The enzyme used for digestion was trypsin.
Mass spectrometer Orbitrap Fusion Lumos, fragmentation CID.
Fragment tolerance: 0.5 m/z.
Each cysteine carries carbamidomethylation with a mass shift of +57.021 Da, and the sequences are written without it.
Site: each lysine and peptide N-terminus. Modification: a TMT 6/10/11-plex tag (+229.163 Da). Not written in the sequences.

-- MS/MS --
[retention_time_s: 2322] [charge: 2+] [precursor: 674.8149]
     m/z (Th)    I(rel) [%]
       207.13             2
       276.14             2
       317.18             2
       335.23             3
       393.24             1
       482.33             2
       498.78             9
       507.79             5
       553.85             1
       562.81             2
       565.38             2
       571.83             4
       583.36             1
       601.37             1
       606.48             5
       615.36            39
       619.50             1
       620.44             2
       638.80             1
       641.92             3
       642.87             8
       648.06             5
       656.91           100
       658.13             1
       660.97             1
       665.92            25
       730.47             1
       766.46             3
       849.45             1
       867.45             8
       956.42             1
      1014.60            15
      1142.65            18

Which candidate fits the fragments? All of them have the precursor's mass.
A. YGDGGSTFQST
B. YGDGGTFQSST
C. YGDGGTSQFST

Best fit: A

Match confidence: confident, 99%
Peak labels:
prec-H2O(2+)	665.92
b9	1142.65
b8	1014.60
b7	867.45
y3	335.23
y3-H2O	317.18
y4	482.33
b7-H2O	849.45